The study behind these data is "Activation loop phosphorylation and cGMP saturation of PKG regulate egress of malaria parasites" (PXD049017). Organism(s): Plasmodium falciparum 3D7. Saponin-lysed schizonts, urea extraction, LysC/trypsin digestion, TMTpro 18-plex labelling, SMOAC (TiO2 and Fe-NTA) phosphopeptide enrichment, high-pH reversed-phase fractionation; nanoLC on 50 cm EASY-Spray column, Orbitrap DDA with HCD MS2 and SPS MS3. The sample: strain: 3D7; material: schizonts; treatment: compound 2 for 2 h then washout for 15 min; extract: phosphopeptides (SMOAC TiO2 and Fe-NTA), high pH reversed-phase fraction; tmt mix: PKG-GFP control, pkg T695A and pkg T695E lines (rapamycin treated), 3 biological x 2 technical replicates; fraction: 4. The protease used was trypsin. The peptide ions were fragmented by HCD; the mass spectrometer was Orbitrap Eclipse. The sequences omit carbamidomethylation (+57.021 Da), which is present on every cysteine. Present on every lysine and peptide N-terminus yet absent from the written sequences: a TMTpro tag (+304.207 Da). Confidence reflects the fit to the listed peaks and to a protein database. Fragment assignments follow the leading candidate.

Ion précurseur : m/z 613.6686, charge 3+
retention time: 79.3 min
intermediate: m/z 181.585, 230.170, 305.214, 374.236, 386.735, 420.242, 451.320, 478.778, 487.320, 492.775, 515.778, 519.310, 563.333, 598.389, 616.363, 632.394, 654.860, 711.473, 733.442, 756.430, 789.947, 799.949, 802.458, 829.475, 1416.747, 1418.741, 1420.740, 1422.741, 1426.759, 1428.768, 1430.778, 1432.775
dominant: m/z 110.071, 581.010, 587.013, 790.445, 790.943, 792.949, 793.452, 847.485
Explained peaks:
- y1 +K, 451.320
- y2 +F, 598.389
- y3 +I, 711.473
- y6++ +REE, 563.333
- b2-H3PO4, 487.320
- b3-H3PO4, 616.363
- b4-H3PO4++, 386.735
- b6-H3PO4++, 515.778
- precursor-H3PO4+++, 581.010
- whole tag, 305.214
Best hit: S[Phospho]LEREEIFK [0.99]
Elemental formula: C67[13C]14H134N15[15N]4O26P
Error: +0.2 ppm
Matched intensity: 25%
Organism: Plasmodium falciparum
Measured neutral mass: 1837.984 Da